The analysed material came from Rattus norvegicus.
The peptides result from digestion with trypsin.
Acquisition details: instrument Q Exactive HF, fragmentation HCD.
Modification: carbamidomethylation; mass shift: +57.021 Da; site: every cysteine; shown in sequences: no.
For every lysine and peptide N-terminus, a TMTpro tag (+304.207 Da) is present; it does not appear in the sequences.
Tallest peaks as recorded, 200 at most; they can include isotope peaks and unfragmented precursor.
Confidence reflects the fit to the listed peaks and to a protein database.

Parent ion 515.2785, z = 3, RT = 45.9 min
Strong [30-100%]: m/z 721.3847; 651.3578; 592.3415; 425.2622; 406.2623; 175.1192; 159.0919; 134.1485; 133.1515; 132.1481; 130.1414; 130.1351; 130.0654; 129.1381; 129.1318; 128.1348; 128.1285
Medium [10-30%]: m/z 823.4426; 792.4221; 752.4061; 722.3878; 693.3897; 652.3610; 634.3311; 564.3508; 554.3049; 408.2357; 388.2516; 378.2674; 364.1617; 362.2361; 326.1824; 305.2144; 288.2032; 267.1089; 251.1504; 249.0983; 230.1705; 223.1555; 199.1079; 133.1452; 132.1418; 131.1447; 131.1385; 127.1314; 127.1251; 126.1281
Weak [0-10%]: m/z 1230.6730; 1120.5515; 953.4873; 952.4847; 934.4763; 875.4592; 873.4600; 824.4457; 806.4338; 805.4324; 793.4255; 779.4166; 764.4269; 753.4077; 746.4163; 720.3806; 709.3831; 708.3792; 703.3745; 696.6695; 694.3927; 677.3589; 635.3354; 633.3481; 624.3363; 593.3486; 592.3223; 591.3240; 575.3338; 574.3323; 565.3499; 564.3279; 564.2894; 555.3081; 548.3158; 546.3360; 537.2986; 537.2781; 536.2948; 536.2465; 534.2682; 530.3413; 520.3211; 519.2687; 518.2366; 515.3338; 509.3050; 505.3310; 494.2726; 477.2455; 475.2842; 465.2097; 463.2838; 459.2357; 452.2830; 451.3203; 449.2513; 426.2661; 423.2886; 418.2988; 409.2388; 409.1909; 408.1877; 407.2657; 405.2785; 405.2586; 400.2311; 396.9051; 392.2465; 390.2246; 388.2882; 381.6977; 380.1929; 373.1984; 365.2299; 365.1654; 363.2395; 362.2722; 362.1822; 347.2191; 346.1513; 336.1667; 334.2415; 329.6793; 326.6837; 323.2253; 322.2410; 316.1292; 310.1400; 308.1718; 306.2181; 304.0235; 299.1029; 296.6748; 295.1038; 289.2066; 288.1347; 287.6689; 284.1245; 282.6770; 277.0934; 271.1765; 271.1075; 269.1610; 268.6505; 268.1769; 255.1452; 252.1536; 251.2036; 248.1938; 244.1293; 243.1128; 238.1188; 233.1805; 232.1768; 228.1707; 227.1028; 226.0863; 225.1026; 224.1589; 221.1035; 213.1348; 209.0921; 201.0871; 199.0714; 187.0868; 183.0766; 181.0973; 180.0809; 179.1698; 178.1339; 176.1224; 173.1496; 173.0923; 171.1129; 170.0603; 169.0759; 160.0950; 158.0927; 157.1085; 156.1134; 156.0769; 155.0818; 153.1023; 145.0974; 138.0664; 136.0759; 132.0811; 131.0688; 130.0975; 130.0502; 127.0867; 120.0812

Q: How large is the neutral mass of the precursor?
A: By the relation M = (m/z − 1.00728) × 3, M is 1542.814 Da.

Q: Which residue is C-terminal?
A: It is arginine (R).

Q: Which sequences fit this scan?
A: TWEATPEHIR
Probability: 99%
Runners-up: n/a

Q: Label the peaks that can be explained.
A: 175.12 y1, 288.20 y2, 425.26 y3, 213.13 y3++, 554.30 y4, 651.36 y5, 326.18 y5++, 752.41 y6, 823.44 y7, 952.48 y8, 380.19 y9+++, 406.26 b1, 592.34 b2, 721.38 b3, 792.42 b4, 157.11 y1-H2O, 158.09 y1-NH3, 271.18 y2-NH3, 408.24 y3-NH3, 536.29 y4-H2O, 537.28 y4-NH3, 268.65 y4-H2O++, 633.35 y5-H2O, 634.33 y5-NH3, 805.43 y7-H2O, 934.48 y8-H2O, 1120.55 y9-H2O, 574.33 b2-H2O, 703.37 b3-H2O, 875.46 b5-H2O, 378.27 a1, 564.35 a2, 693.39 a3, 764.43 a4, 145.10 AT-CO internal, 155.08 AT-H2O internal, 171.11 TP-CO internal, 173.09 AT internal, 181.10 TP-H2O internal, 183.08 EA-H2O internal, 199.11 TP internal, 201.09 EA internal, 209.09 PE-H2O internal, 223.16 HI-CO internal, 227.10 PE internal, 249.10 EH-H2O internal, 251.15 HI internal, 267.11 EH internal, 288.13 WE-CO internal, 316.13 WE internal, 346.15 PEH-H2O internal, 364.16 PEH internal, 465.21 TPEH internal, 477.25 PEHI internal, 159.09 Imm-W, 305.21 cleaved tag, 126.13 reporter ion, 127.13 reporter ion, 127.13 reporter ion, 128.13 reporter ion, 128.13 reporter ion, 129.13 reporter ion, 129.14 reporter ion, 130.14 reporter ion, 130.14 reporter ion, 131.14 reporter ion, 131.14 reporter ion, 132.14 reporter ion, 132.15 reporter ion, 133.15 reporter ion, 133.15 reporter ion, 134.15 reporter ion, 160.10 Imm-W iso1, 176.12 y1 iso1, 224.16 HI-CO internal iso1, 252.15 HI internal iso1, 289.21 y2 iso1, 306.22 cleaved tag iso1, 326.68 y5++ iso1, 365.17 PEH internal iso1, 407.27 b1 iso1, 409.24 y3-NH3 iso1, 426.27 y3 iso1, 537.30 y4-H2O iso1, 555.31 y4 iso1, 565.35 a2 iso1, 575.33 b2-H2O iso1, 593.35 b2 iso1, 635.34 y5-NH3 iso1, 652.36 y5 iso1, 694.39 a3 iso1, 722.39 b3 iso1, 753.41 y6 iso1, 793.43 b4 iso1, 806.43 y7-H2O iso1, 824.45 y7 iso1, 953.49 y8 iso1